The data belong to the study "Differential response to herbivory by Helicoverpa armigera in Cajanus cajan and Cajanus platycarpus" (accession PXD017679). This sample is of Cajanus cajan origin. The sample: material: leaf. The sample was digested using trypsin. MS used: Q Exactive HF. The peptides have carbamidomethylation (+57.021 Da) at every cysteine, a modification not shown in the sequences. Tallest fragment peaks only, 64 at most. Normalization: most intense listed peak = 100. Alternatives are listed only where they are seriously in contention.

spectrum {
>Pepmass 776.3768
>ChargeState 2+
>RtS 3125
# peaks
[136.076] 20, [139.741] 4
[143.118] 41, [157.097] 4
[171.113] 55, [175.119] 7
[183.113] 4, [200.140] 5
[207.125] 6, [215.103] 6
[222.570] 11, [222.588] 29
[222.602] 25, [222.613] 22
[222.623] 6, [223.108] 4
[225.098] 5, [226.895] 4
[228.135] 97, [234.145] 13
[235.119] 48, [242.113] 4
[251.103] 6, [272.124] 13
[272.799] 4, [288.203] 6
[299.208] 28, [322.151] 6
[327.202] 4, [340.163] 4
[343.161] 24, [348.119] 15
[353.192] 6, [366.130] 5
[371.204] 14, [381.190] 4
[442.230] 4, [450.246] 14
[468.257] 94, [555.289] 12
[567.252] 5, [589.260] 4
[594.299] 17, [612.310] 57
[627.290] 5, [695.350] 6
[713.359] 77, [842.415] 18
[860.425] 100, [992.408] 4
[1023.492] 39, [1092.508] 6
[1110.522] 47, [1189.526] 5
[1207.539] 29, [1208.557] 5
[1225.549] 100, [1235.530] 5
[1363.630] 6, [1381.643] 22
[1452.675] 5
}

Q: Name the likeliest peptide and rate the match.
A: VAGVDSYFTGSPHSK
Confidence: secure, 99%
Other contenders: nothing close

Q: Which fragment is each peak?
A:
y8	860.425
y11	1225.549
b3	228.135
y4	468.257
y7	713.359
y6	612.310
b2	171.113
PH internal	235.119
y10	1110.522
a2	143.118
y9	1023.492
y11-H2O	1207.539
a4	299.208
AGVD internal	343.161
y13	1381.643
immonium Y	136.076
y8-H2O	842.415
y6-H2O	594.299
DSY-H2O internal	348.119
y4-H2O	450.246
y3	371.204
GVD internal	272.124
y2	234.145
y5	555.289
y7-H2O	695.350
y13-H2O	1363.630
y10-H2O	1092.508
VD internal	215.103
y3-H2O	353.192
PH-CO internal	207.125
SY internal	251.103
SPH internal	322.151
a3	200.140
DSY internal	366.130
y14	1452.675
HS internal	225.098
GV internal	157.097
b5	442.230
GSP internal	242.113
SY-CO internal	223.108
b4	327.202

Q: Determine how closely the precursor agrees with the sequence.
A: With a calculated m/z of 776.3755, the error comes to +1.6 ppm.

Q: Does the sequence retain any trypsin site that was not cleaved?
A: None present.

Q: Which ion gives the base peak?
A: You are looking at y8 at m/z 860.425, which corresponds to the last 8 residues (FTGSPHSK), charge 1+.

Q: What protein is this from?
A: Endo-1,3,1,4-beta-D-glucanase (KK1_004469, A0A151STR4), residues 25 to 39.